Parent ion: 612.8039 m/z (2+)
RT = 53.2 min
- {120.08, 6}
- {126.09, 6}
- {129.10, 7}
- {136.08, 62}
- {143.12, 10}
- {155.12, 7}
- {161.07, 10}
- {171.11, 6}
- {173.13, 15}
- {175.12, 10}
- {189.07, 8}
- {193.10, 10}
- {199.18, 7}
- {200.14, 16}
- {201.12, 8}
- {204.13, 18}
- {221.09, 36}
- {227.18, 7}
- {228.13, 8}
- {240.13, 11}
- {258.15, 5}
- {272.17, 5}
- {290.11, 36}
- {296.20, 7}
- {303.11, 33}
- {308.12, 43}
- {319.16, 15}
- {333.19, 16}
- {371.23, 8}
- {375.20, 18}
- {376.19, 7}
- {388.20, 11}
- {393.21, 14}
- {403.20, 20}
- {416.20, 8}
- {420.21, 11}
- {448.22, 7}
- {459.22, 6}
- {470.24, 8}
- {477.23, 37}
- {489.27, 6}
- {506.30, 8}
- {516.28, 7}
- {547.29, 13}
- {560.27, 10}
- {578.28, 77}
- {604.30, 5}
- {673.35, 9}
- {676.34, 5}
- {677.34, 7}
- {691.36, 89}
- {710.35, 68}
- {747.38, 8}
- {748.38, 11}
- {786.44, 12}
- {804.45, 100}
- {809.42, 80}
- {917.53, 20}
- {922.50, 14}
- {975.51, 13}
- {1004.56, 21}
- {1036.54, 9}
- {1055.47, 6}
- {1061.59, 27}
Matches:
1. GMNIVYVDASR | tentative
2. GMNLVYVDASR | tentative
The sequence fits with Ile and with Leu.
Matched peaks, assuming the first: y7 809.42, y6 710.35, imm(Y) 136.08, int VYVD 477.23, b3 303.11, y3 333.19, y8 922.50, y5 547.29, a4 388.20, y1 175.12, a2 161.07, y9 1036.54, b4 416.20, b2 189.07, y4 448.22

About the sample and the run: Sample origin: Moorella thermoacetica ATCC 39073. Conditions of this sample: strain: ATCC 39073. enzyme=trypsin. For these measurements the instrument was Orbitrap Fusion Lumos and fragmentation was done by HCD.